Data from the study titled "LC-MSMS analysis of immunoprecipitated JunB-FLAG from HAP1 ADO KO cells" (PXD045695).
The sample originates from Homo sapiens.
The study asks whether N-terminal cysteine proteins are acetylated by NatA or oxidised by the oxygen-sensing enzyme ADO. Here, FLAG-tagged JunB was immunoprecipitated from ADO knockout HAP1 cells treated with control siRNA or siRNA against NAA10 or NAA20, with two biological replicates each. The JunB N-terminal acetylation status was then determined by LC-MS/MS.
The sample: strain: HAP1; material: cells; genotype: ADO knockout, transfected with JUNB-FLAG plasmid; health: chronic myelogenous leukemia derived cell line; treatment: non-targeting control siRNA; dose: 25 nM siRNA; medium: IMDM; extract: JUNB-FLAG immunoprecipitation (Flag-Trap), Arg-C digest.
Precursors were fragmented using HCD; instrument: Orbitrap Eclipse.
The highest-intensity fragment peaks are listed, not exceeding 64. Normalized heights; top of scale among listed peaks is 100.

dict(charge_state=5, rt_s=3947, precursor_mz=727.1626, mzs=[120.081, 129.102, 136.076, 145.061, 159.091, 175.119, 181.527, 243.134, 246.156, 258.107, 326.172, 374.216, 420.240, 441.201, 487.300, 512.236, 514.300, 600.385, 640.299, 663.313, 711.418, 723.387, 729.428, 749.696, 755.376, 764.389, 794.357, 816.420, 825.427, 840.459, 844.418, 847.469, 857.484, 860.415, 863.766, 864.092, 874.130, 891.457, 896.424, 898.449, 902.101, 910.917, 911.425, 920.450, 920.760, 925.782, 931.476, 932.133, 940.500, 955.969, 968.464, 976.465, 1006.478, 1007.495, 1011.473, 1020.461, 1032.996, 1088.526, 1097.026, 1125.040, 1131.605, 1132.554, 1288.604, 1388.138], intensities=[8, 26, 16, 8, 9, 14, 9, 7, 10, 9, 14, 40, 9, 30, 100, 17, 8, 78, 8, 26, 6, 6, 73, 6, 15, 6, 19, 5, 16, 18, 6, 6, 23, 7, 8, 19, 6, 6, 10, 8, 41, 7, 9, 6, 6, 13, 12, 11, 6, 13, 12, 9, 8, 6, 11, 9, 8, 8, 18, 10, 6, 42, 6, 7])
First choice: KAGYQDMPEYENFKHLLQAPLDDAQEILQAR
Est. probability: 0.99
Mods: none
Formula: C161H247N43O51S
Backbone bonds with an ion: 17 of 30
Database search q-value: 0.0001
Source protein: Protein transport protein Sec23B (SEC23B, Q15437)
Residues: 671-701
Neutral mass: 3630.777 Da
Order not fixed by the main ion series: K1-D6, P8-E9, Y10-L16, P20-L21
Interpreted peaks: 120.081 (b3-H2O^2), 136.076 (imm. Y), 175.119 (y1), 243.134 (int. EI), 246.156 (y2), 258.107 (int. QE), 326.172 (int. PLD), 374.216 (y3), 420.240 (y7-H2O^2), 441.201 (int. PLDD), 487.300 (y4), 512.236 (int. PLDDA), 600.385 (y5), 640.299 (int. PLDDAQ), 663.313 (b6), 711.418 (y6-H2O), 729.428 (y6), 755.376 (b19^3), 794.357 (b7), 825.427 (b21^3), 840.459 (y7-NH3), 857.484 (y7), 863.766 (b22^3), 902.101 (b23^3), 910.917 (b15-H2O^2), 911.425 (b15-H2O^2 M+1), 925.782 (b24^3), 968.464 (b25^3), 976.465 (b16^2), 1011.473 (b26^3), 1020.461 (b9), 1032.996 (b17^2), 1088.526 (b18-NH3^2), 1097.026 (b18^2), 1132.554 (b19^2), 1388.138 (b24^2)